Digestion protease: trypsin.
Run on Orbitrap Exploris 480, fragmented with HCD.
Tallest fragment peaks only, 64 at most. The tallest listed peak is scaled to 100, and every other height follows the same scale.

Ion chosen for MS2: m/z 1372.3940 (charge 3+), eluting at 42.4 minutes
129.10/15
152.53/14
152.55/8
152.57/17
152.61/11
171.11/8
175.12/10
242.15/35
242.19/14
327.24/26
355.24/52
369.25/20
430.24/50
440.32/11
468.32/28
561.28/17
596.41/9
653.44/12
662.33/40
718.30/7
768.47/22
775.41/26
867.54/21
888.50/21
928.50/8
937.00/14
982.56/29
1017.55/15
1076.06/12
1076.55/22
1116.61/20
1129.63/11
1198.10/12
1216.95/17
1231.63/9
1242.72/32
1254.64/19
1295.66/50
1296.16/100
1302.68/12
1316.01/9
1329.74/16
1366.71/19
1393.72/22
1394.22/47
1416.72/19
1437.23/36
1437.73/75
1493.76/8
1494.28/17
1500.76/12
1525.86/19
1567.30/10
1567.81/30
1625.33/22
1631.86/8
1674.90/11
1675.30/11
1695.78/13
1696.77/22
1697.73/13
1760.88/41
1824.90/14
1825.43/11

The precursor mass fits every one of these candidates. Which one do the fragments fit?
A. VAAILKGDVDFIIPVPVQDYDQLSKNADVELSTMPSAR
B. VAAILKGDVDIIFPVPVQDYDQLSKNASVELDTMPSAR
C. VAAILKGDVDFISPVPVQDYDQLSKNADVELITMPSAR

C, VAAILKGDVDFISPVPVQDYDQLSKNADVELITMPSAR. Matches among the b and y ions: 18 for A, 14 for B and 32 for C.

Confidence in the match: secure, 99%
Annotated peaks: y(1) 175.12 | y(4) 430.24 | y(5) 561.28 | y(6) 662.33 | y(7) 775.41 | y(8) 888.50 | y(9) 1017.55 | y(10) 1116.61 | y(11) 1231.63 | y(12) 1302.68 | y(13) 1416.72 | y(15) 1631.86 | y(17)^2 937.00 | y(19)^2 1076.06 | y(23)^2 1295.66 | y(25)^2 1393.72 | y(26)^2 1437.23 | y(27)^2 1493.76 | y(28)^2 1567.30 | b(2) 171.11 | b(3) 242.15 | b(4) 355.24 | b(5) 468.32 | b(6) 596.41 | b(7) 653.44 | b(8) 768.47 | b(9) 867.54 | b(10) 982.56 | b(11) 1129.63 | b(12) 1242.72 | b(13) 1329.74 | b(15) 1525.86 | y(17)-NH3^2 928.50 | a(4) 327.24 | a(5) 440.32 | precursor-NH3^3 1366.71 | int(LK) 242.19 | int(AAIL) 369.25 | int(PVQDYD) 718.30 | y(23)^2 iso1 1296.16 | y(25)^2 iso1 1394.22 | y(26)^2 iso1 1437.73 | y(27)^2 iso1 1494.28 | y(28)^2 iso1 1567.81